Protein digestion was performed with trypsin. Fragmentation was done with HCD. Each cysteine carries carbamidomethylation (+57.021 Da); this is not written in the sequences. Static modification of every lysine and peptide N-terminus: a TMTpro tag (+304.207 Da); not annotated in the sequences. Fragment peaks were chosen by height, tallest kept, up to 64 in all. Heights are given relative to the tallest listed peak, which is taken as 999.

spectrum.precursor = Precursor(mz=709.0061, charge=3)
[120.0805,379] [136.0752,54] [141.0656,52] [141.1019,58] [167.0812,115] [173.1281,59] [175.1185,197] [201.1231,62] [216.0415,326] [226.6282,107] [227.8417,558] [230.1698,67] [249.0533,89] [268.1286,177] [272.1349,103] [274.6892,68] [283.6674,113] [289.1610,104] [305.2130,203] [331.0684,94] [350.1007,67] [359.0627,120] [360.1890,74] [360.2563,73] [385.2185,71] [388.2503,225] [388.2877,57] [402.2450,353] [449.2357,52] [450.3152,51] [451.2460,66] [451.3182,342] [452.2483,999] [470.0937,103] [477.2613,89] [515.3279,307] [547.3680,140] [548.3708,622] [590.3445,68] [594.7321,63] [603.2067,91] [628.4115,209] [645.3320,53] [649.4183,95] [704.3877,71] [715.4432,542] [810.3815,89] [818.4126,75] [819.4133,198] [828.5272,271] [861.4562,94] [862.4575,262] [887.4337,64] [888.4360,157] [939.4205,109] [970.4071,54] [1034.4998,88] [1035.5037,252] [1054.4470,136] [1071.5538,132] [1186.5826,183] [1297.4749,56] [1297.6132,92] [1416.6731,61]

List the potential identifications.
M[+15.9949]PCTEDY[+79.9663]LSLILNR
Probability: 0.99
Alternatives: nothing close

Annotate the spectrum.
mz,ion
452.2483,b1
715.4432,y6
402.2450,y3
216.0415,imm(Y(ph))
515.3279,y4
828.5272,y7
628.4115,y5
305.2130,intact tag
175.1185,y1
1186.5826,y9
1054.4470,b6
1071.5538,y8
939.4205,b5
289.1610,y2
272.1349,y2-NH3
1297.6132,y10-H2O
603.2067,int. PCTED
810.3815,b4
385.2185,y3-NH3
1416.6731,y11
1297.4749,b7
136.0752,imm(Y)
645.3320,b3-CH4SO

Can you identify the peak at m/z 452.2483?
The m/z 452.2483 peak is b1, meaning the first residue (M), charge 1+.